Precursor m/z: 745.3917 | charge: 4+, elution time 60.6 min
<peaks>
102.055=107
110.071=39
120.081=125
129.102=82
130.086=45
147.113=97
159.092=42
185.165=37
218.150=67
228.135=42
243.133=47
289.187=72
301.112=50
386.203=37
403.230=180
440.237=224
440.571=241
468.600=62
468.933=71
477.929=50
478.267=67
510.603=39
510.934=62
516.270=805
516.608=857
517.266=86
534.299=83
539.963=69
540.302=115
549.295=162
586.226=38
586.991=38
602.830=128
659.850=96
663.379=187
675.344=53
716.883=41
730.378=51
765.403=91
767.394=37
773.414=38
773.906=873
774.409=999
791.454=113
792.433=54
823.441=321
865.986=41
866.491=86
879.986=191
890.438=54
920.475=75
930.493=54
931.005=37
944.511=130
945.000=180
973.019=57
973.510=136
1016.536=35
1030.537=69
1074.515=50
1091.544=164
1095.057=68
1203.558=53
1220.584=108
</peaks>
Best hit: [Formyl]-SRIQVRLGEHNIDVLEGNEQFINAAK
Match confidence: doubtful, 20%
Other contenders: S[Formyl]RIQVRLGEHNIDVLEGNEQFINAAK, doubtful, 15%
The peaks do not settle the modification site.
Neutral mass: 2977.538 Da
Matched peaks under the best match:
102.055  imm E
110.071  imm H
120.081  imm F
129.102  y1-H2O
130.086  y1-NH3
147.113  y1
218.150  y2
228.135  int(QV)
243.133  int(LE)
289.187  y3
301.112  int(EGN)
386.203  y4-NH3
403.230  y4
440.237  b11^3+
440.571  b11^3+ isotope
477.929  b12^3+
478.267  b12^3+ isotope
516.270  b13^3+
516.608  b13^3+ isotope
534.299  b9^2+
549.295  b14^3+
586.991  b15^3+
602.830  b10^2+
659.850  b11^2+
663.379  y6
716.883  y13^2+
765.403  b13-NH3^2+
773.906  b13^2+
774.409  y7-NH3
791.454  y7
823.441  b14^2+
879.986  b15^2+
920.475  y8
944.511  b16^2+
973.019  b17^2+
1074.515  y10-NH3
1091.544  y10
1203.558  y11-NH3
1220.584  y11

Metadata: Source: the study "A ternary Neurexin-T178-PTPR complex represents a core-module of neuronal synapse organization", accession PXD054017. The study's record names Mus musculus and Rattus norvegicus. Sample details: genotype: T178B knockdown (shRNA); treatment: affinity purification with anti-PTPRS; method: Q Exactive HF-X, HCD top25. Enzyme: trypsin.